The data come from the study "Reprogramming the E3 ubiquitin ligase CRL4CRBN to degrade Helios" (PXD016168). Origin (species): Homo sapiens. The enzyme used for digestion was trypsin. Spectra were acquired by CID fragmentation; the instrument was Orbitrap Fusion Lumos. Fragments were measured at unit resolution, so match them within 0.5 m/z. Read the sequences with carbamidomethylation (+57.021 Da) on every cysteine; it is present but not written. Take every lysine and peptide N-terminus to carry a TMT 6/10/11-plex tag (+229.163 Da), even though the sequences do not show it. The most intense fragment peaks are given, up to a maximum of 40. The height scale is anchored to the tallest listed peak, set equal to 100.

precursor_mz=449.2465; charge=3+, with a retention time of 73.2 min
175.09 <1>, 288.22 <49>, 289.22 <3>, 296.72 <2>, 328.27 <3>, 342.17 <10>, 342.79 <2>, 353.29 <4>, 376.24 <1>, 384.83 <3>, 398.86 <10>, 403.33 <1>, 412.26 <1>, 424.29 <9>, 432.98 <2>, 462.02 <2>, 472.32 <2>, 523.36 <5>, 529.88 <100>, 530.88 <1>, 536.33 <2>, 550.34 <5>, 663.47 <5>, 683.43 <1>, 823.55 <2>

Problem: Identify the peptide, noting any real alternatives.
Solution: GHVCIFDIR
Probability: 0.98

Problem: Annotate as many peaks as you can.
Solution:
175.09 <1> unassigned, 288.22 <49> y2, 289.22 <3> unassigned, 296.72 <2> unassigned, 328.27 <3> unassigned, 342.17 <10> b4++, 342.79 <2> unassigned, 353.29 <4> unassigned, 376.24 <1> unassigned, 384.83 <3> unassigned, 398.86 <10> b5++, 403.33 <1> unassigned, 412.26 <1> unassigned, 424.29 <9> b2, 432.98 <2> unassigned, 462.02 <2> unassigned, 472.32 <2> b6++, 523.36 <5> b3, 529.88 <100> b7++, 530.88 <1> unassigned, 536.33 <2> unassigned, 550.34 <5> y4, 663.47 <5> y5, 683.43 <1> b4, 823.55 <2> y6

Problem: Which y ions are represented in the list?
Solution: y2, y4, y5 and y6.

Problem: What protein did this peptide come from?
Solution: DmX-like protein 2 (DMXL2, Q8TDJ6), residues 2922 to 2930.

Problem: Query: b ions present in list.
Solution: b2, b3, b4, b5, b6 and b7.